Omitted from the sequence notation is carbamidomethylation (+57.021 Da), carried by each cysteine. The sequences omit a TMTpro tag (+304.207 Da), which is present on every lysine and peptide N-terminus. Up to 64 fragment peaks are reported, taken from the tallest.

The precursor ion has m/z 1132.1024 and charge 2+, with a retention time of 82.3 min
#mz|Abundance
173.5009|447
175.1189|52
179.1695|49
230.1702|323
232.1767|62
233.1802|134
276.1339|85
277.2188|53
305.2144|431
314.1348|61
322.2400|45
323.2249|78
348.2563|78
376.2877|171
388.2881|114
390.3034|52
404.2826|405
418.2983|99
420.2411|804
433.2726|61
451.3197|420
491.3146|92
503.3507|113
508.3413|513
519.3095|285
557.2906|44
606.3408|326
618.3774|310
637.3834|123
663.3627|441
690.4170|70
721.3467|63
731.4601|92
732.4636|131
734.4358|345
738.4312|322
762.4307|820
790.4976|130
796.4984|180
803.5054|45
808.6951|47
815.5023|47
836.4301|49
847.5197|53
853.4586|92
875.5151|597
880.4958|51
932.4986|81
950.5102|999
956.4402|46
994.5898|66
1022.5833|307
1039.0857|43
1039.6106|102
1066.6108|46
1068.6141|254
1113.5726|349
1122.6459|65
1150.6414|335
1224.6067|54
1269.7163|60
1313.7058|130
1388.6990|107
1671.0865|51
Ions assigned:
950.5102	y6+
762.4307	b5+
420.2411	b1+
875.5151	b6+
508.3413	y2+
663.3627	b4+
305.2144	intact tag
451.3197	y1+
1113.5726	y7+
734.4358	a5+
1150.6414	b8+
606.3408	b3+
738.4312	y4+
1022.5833	b7+
519.3095	b2+
1313.7058	b9+
637.3834	y3+
1388.6990	y9+
853.4586	y5+
491.3146	a2+
276.1339	internal FQ
932.4986	y6-H2O+
994.5898	a7+
1122.6459	a8+
314.1348	internal PDT
1224.6067	y8-NH3+
847.5197	a6+
836.4301	y5-NH3+
557.2906	y7++
Match: DVSGVLFQYPDTEGK [0.99]
Formula: C90[13C]14H161N19[15N]4O32 | Monoisotopic mass: 2262.2029 Da | Explained intensity: 67% | Cleavages seen: 14 of 14 | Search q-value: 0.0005 | Precursor neutral mass: 2262.190 Da | Order not fixed by the main ion series: none

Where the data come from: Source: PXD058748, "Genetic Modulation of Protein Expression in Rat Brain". The sample material stems from Rattus norvegicus. Sample conditions: material: whole brain. The digest was prepared with trypsin. For these measurements the instrument was Orbitrap Fusion and fragmentation was done by HCD.